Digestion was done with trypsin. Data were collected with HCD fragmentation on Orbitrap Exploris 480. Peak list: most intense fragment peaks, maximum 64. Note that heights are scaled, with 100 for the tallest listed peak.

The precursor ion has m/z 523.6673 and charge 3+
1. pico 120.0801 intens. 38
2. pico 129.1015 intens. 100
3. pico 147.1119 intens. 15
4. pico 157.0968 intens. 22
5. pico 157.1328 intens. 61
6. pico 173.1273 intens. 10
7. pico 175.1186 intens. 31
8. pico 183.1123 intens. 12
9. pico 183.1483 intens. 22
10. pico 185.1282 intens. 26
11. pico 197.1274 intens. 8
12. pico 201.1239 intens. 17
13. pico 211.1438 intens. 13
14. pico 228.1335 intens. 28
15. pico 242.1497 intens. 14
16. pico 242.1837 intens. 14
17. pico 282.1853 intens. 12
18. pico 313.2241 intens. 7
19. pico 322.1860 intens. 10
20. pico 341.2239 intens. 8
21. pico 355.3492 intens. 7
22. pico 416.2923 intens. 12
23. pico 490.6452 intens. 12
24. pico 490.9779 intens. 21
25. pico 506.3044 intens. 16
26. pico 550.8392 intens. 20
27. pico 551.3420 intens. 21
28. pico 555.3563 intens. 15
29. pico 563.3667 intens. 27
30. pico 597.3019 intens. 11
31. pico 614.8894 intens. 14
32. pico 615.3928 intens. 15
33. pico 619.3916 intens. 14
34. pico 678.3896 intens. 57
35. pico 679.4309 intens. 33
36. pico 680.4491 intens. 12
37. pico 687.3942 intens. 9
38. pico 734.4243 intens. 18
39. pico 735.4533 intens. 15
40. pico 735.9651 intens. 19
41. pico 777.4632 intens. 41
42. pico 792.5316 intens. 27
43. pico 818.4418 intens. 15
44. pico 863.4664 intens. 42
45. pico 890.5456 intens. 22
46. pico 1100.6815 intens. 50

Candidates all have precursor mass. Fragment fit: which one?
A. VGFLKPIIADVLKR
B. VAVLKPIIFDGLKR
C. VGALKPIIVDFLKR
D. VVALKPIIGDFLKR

C. Per candidate, the matched b and y ions number 4 for A, 3 for B, 14 for C and 6 for D.

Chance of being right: 99%
Fragment assignments: 175.1186 = y1; 416.2923 = y3; 563.3667 = y4; 282.1853 = y4(2+); 678.3896 = y5; 777.4632 = y6; 890.5456 = y7; 1100.6815 = y9; 550.8392 = y9(2+); 614.8894 = y10(2+); 735.4533 = y13(2+); 490.6452 = y13(3+); 157.0968 = b2; 228.1335 = b3; 792.5316 = b8; 129.1015 = a2; 157.1328 = internal AL-CO; 183.1483 = internal PI-CO; 185.1282 = internal AL; 211.1438 = internal PI; 242.1497 = internal GAL; 242.1837 = internal LK; 313.2241 = internal ALK; 120.0801 = immonium F; 490.9779 = y13(3+) 13C; 551.3420 = y9(2+) 13C; 615.3928 = y10(2+) 13C